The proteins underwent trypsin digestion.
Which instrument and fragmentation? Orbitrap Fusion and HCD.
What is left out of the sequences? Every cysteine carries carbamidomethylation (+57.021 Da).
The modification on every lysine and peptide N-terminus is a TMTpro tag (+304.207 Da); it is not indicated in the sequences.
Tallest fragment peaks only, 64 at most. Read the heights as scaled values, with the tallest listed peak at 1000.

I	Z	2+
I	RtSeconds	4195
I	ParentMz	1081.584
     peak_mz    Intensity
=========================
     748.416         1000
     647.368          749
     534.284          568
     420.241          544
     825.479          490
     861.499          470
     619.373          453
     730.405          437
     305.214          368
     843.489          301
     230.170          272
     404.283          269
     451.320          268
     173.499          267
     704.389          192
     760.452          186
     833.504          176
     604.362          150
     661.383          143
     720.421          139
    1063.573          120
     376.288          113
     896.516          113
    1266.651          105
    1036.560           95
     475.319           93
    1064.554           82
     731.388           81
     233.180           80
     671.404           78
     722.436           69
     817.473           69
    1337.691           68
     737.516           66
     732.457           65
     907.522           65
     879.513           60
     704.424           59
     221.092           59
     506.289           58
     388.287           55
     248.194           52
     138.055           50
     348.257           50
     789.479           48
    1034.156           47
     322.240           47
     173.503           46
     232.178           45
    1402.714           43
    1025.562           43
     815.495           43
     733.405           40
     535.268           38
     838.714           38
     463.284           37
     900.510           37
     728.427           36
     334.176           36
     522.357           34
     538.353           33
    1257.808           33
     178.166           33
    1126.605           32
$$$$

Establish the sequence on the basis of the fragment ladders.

Charge 2+ and m/z 1081.584 put the neutral mass of the precursor at 2161.153 Da.

Starting from water plus a proton (19.018), the y series reads from the C-terminus:
y1 451.320: +432.302 = K(+304.21)
y3 671.404: +220.084 = a mass that would fit G + Y
y4 728.427: +57.023 = G
y5 825.479: +97.052 = P
y6 896.516: +71.037 = A
y7 1025.562: +129.046 = E
y8 1126.605: +101.043 = T
y10 1402.714: +276.109 = a mass that would fit E + F
Last y -> MH+ (whole peptide): 759.45 = an unread stretch

Reading from the N-terminal end, the b series starts at a proton (1.007):
b1 404.283: +403.276 = V with the terminal +304.21
b2 475.319: +71.036 = A
b3 604.362: +129.043 = E
b4 661.383: +57.021 = G
b5 760.452: +99.069 = V
b6 907.522: +147.070 = F
b7 1036.560: +129.038 = E
b9 1266.651: +230.091 = a mass that would fit E + T, or M + V
b10 1337.691: +71.040 = A

Putting the steps together: VAEGVFETEAPG<220.084>K. This is not a full sequence.

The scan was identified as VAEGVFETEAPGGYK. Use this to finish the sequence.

GY accounts for the 220.084 gap (calc. 220.085).
Whole peptide: calculated 2161.155 Da, measured 2161.153.

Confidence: 0.99
Annotated peaks:
  305.214 cleaved tag
  376.288 a1
  404.283 b1
  451.320 y1
  475.319 b2
  604.362 b3
  661.383 b4
  671.404 y3
  728.427 y4
  732.457 a5
  760.452 b5
  825.479 y5
  896.516 y6
  907.522 b6
  1025.562 y7
  1036.560 b7
  1126.605 y8
  1266.651 b9
  1337.691 b10
  1402.714 y10